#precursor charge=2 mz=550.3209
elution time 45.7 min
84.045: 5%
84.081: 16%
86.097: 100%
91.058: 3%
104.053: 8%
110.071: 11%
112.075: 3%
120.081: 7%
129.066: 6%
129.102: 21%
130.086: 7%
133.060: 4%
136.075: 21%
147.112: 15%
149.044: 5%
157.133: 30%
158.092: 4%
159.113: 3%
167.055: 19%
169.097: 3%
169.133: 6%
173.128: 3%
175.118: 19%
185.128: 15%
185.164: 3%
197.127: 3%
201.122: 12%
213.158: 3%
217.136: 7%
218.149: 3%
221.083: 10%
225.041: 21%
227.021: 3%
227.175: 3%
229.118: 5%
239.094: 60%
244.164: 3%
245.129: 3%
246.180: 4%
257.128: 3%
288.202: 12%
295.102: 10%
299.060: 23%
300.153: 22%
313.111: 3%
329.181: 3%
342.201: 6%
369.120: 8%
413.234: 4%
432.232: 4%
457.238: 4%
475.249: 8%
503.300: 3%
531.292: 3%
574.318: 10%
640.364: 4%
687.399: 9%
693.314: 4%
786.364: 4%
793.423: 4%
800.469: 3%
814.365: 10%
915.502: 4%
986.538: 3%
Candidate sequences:
  LADILVEQAK	very strong, 99%
PTMs: none
Elemental formula: C49H86N12O16
Mass error: -1.1 ppm
Cleavages seen: 8 of 9
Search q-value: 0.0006
Protein match: Putative Outer membrane efflux protein (NITMOv2_3577, A0A0K2GGL0)
Residues: 72-81
Organism: Nitrospira moscoviensis
Measured neutral mass: 1098.627 Da
Peak labels: imm. L/I at 86.097 | a(2) at 157.133 | b(3) at 300.153 | y(1)-H2O at 129.102 | imm. K-NH3 at 84.081 | y(1) at 147.112 | b(2) at 185.128 | y(2)-NH3 at 201.122 | y(5) at 574.318 | y(6) at 687.399 | y(4) at 475.249 | y(1)-NH3 at 130.086 | int. DIL at 342.201 | imm. E-H2O at 84.045 | y(4)-H2O at 457.238 | y(8) at 915.502 | b(4) at 413.234 | y(9) at 986.538 | y(3)-NH3 at 329.181 | y(2) at 218.149

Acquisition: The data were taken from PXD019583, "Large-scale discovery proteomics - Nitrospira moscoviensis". The sample was prepared from Nitrospira moscoviensis. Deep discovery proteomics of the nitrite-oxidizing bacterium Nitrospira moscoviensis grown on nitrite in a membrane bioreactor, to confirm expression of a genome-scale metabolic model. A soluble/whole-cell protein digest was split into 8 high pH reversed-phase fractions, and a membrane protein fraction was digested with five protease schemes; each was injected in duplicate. Conditions of this sample: run type: fraction series; strain: M-1; genome: NZ_CP011801.1; material: cells; medium: NOB mineral salts medium with nitrite; setting: membrane bioreactor, steady state; extract: soluble protein fraction, high pH reversed-phase fractionated; fraction: high pH fraction 3. Proteolysis was carried out with trypsin. Instrument of acquisition: Q Exactive.